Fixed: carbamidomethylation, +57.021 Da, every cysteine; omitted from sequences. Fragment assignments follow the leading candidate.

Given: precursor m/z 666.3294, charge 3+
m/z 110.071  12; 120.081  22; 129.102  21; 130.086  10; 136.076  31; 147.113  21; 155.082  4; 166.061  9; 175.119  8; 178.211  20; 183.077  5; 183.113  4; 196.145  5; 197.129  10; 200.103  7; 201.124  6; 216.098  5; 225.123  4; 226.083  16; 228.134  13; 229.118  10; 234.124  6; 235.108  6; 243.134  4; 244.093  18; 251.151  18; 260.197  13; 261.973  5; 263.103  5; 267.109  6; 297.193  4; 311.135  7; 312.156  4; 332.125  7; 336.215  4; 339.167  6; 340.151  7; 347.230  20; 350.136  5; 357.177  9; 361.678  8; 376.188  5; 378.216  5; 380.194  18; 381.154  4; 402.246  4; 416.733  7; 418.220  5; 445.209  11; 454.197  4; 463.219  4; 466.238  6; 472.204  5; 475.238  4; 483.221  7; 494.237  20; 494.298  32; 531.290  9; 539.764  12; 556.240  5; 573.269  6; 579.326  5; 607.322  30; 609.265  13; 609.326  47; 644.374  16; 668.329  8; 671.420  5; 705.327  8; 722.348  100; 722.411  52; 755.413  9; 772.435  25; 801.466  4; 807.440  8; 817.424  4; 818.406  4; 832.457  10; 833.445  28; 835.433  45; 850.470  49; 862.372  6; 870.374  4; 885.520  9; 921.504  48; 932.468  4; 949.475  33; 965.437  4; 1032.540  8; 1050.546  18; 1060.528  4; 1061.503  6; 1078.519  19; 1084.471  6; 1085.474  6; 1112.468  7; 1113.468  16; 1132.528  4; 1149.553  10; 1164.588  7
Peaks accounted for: b6 = 722.348 | b7 = 835.433 | y1-18 = 129.102 | y1 = 147.113 | b2 = 244.093 | b2-18 = 226.083 | b5 = 609.265 | imm(H) = 110.071 | y1-17 = 130.086 | b3 = 357.177 | a7 = 807.440 | b6^2+ = 361.678 | b6-17 = 705.327 | b3-17 = 340.151 | y10-17^2+ = 573.269 | b3-18 = 339.167 | a2 = 216.098 | b4 = 472.204 | b7^2+ = 418.220 | b7-17 = 818.406 | b7-18 = 817.424 | b4-18 = 454.197
Top candidate: ENLDHLIEVVSEDKNN(+0.98)K, more likely than not or ENLDHLIEVVSEDKN(+0.98)NK, less likely
Precursor neutral mass: 1995.966 Da

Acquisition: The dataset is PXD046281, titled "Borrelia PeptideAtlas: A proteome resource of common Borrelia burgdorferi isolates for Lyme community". Source species: Borreliella burgdorferi. Sample conditions: run type: fraction series; strain: B31-5A4; extract: total proteome, high pH reversed-phase fractionation; fraction: fraction 14.